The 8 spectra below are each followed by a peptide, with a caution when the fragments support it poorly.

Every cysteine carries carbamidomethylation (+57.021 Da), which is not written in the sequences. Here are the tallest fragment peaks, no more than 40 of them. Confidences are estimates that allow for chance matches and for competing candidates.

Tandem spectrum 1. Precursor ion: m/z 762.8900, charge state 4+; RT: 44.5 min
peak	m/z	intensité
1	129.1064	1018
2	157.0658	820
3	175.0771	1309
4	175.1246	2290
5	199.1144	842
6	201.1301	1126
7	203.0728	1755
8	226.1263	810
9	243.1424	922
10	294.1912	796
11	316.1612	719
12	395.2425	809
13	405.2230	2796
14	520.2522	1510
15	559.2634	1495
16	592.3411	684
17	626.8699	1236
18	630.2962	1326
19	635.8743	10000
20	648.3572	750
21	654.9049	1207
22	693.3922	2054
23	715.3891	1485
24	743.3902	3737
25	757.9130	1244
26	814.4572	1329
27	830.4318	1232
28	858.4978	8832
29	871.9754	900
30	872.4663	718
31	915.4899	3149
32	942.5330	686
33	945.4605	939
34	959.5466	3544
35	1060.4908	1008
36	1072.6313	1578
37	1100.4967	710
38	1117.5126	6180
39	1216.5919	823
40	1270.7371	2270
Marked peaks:
mz,ion
316.1612,y5-NH3(2+)
743.3902,y6-H2O
Potential peptides:
- [Acetyl]-HLLRALSDDGVSDLEDPTLTPLKDTER | 45%
- another sequence or form | 55%

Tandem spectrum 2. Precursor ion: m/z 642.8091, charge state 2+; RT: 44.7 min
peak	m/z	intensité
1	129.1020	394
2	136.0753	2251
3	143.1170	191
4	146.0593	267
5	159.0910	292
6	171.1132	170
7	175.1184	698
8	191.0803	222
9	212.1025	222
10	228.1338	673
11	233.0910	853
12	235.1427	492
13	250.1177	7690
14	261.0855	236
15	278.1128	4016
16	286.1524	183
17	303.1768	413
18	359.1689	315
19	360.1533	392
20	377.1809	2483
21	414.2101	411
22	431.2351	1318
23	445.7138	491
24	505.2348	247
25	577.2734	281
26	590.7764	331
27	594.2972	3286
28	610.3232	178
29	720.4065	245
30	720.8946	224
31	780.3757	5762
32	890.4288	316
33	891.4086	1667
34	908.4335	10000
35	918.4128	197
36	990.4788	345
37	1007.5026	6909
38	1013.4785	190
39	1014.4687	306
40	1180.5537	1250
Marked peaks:
mz,ion
175.1184,y1
303.1768,y2
431.2351,y3
594.2972,y4
780.3757,y5
908.4335,y6
1007.5026,y7
278.1128,b2
377.1809,b3
505.2348,b4
286.1524,y2-NH3
414.2101,y3-NH3
577.2734,y4-NH3
891.4086,y6-NH3
990.4788,y7-NH3
261.0855,b2-NH3
359.1689,b3-H2O
360.1533,b3-NH3
250.1177,a2
228.1338,int(VQ)
136.0753,immonium Y
159.0910,immonium W
Potential peptides:
- NYVQWYQQR | 99%
Modifications: none
Protein's organism: Homo sapiens

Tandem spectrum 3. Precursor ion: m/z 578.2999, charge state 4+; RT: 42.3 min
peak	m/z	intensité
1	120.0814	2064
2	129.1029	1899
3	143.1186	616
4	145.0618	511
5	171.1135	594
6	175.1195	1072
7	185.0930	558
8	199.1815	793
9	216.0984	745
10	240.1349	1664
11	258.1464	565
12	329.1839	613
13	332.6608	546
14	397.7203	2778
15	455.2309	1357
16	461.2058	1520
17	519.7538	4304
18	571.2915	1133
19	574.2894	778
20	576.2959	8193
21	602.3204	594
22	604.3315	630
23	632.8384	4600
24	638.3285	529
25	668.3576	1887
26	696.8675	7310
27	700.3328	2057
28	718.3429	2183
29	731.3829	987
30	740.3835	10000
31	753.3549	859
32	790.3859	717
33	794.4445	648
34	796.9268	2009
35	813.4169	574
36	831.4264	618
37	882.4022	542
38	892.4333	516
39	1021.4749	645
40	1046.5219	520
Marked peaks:
mz,ion
397.7203,y7(2+)
455.2309,y8(2+)
519.7538,y9(2+)
576.2959,y10(2+)
632.8384,y11(2+)
668.3576,y12(2+)
696.8675,y13(2+)
740.3835,y14(2+)
796.9268,y15(2+)
258.1464,b2
718.3429,b6
831.4264,b7
1046.5219,b10
892.4333,y8-NH3
1021.4749,y9-NH3
731.3829,y14-H2O(2+)
240.1349,b2-H2O
571.2915,b5-H2O
700.3328,b6-H2O
813.4169,b7-H2O
145.0618,int(SG)
185.0930,int(PS)
216.0984,int(TN)
329.1839,int(LSGA)
461.2058,int(PSFE)
574.2894,int(PSFEL)
120.0814,immonium F
Potential peptides:
- EKPSFELSGALLEDTNTFRGV | 90%
Modifications: none
Protein's organism: Homo sapiens

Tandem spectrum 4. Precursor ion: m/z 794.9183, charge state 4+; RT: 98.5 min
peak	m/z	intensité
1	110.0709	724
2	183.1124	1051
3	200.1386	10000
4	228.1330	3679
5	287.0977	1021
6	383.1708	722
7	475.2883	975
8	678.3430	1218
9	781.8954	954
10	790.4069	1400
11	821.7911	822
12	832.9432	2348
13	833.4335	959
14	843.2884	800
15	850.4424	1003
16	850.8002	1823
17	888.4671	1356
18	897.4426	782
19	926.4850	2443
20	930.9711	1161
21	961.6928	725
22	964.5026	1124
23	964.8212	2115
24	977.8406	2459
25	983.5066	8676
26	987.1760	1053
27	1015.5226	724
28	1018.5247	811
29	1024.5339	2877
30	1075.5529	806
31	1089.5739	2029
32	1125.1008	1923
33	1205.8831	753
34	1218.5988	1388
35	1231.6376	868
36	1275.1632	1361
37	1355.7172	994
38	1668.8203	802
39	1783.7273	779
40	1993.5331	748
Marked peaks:
mz,ion
475.2883,y4
1089.5739,y10
1218.5988,y11
678.3430,y12(2+)
832.9432,y15(2+)
1075.5529,y19(2+)
1125.1008,y20(2+)
1231.6376,y22(2+)
1275.1632,y23(2+)
850.4424,y23(3+)
926.4850,y25(3+)
964.5026,y26(3+)
983.5066,y27(3+)
228.1330,b2
1015.5226,y9-NH3
888.4671,y16-H2O(2+)
200.1386,a2
790.4069,p-NH3(4+)
287.0977,int(GND)
110.0709,immonium H
Potential peptides:
- NLGNDLSNVVDKLEPVLHEGLETVDNTLK isolated at M+1 | 85%
- another sequence or form | 15%
Modifications: none
Protein's organism: Homo sapiens

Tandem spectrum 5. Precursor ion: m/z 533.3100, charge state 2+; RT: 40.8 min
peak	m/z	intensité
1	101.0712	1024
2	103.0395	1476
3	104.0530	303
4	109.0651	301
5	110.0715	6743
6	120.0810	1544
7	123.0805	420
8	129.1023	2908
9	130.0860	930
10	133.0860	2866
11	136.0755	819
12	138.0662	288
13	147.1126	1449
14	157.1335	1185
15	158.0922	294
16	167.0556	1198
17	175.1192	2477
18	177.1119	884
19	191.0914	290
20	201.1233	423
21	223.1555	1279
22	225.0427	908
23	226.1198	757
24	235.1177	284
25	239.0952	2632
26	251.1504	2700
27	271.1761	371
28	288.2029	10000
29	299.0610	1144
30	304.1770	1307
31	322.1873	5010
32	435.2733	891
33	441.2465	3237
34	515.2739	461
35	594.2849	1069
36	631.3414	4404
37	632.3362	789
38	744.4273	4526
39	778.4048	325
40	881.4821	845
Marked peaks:
mz,ion
175.1192,y1
288.2029,y2
631.3414,y5
744.4273,y6
881.4821,y7
441.2465,y7(2+)
322.1873,b3
435.2733,b4
778.4048,b7
158.0922,y1-NH3
271.1761,y2-NH3
304.1770,b3-H2O
157.1335,a2
223.1555,int(LH-CO)
251.1504,int(LH)
110.0715,immonium H
Potential peptides:
- ALHLVEDLR | 80%
- another sequence or form | 20%

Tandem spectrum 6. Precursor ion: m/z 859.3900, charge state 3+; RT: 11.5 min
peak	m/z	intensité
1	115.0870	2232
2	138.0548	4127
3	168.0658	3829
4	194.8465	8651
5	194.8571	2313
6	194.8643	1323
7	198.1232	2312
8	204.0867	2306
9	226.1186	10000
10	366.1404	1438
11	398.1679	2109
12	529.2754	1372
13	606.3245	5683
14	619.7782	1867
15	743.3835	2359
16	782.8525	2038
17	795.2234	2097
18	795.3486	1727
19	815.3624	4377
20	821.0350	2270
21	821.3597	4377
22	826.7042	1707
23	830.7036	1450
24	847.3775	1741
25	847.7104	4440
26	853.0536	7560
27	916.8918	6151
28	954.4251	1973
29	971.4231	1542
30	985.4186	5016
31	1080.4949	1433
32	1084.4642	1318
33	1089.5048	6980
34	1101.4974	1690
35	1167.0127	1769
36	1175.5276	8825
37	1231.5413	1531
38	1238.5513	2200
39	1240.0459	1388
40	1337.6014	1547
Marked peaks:
mz,ion
606.3245,y5
743.3835,y6
1101.4974,y9
1238.5513,y10
619.7782,y10(2+)
954.4251,y16(2+)
1089.5048,y19(2+)
1175.5276,y21(2+)
826.7042,y22(3+)
226.1186,b2
398.1679,b4
1337.6014,b13
795.3486,b15(2+)
916.8918,b17(2+)
985.4186,b18(2+)
1084.4642,b20(2+)
1080.4949,y19-H2O(2+)
1167.0127,y21-NH3(2+)
198.1232,a2
853.0536,p-H2O(3+)
Potential peptides:
- PQGDAAQKTDTSHHDQDHPTFNK isolated at M+1 | 90%
Modifications: none
Protein's organism: Homo sapiens

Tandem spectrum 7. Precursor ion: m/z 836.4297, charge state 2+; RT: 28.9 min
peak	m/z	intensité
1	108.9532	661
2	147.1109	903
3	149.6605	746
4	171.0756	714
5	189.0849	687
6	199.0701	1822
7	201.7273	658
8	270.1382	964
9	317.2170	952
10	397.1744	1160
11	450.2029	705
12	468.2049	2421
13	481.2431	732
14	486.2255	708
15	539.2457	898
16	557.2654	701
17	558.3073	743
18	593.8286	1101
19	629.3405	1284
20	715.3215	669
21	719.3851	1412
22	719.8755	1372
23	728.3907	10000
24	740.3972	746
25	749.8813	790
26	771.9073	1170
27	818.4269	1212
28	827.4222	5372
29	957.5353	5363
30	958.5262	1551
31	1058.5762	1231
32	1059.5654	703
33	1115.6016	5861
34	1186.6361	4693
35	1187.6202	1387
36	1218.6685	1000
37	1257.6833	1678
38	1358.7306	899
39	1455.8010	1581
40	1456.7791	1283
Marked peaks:
mz,ion
147.1109,y1
317.2170,y3
957.5353,y9
1058.5762,y10
1115.6016,y11
558.3073,y11(2+)
1186.6361,y12
593.8286,y12(2+)
1257.6833,y13
629.3405,y13(2+)
1358.7306,y14
1455.8010,y15
728.3907,y15(2+)
771.9073,y16(2+)
486.2255,b5
557.2654,b6
715.3215,b8
719.3851,y15-H2O(2+)
719.8755,y15-NH3(2+)
199.0701,b2-H2O
397.1744,b4-H2O
468.2049,b5-H2O
539.2457,b6-H2O
189.0849,a2
827.4222,p-H2O(2+)
Potential peptides:
- [Acetyl]-SSPTAAGTPNKETAGLK | 99%
Modifications: acetylation on the N-terminus
Protein's organism: Homo sapiens

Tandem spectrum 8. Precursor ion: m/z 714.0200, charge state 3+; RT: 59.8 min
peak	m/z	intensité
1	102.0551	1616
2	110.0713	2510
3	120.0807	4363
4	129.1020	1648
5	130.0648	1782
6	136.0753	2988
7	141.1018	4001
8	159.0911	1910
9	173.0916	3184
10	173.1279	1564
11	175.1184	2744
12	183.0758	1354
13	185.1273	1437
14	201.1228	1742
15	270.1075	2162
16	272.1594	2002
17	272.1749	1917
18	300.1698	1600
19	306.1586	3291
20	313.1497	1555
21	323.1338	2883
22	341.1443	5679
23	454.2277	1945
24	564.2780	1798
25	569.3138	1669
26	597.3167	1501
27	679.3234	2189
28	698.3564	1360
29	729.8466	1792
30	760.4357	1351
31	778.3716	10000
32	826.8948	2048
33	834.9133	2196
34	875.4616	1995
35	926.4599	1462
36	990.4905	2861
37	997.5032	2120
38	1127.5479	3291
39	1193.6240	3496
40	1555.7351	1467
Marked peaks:
mz,ion
175.1184,y1
306.1586,y2
760.4357,y6
875.4616,y7
990.4905,y8
1127.5479,y9
564.2780,y9(2+)
679.3234,y11(2+)
729.8466,y12(2+)
1555.7351,y13
778.3716,y13(2+)
834.9133,y14(2+)
997.5032,y18-NH3(2+)
183.0758,b2-H2O
270.1075,b3-H2O
341.1443,b4-H2O
454.2277,b5-H2O
102.0551,a1
173.0916,a2
185.1273,int(AL)
272.1594,int(SAL)
110.0713,immonium H
Potential peptides:
- EASALLPTTEHDDLLVEMR | 99%
Modifications: none
Protein's organism: Homo sapiens

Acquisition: Sample organism: Homo sapiens. Fragmentation | HCD.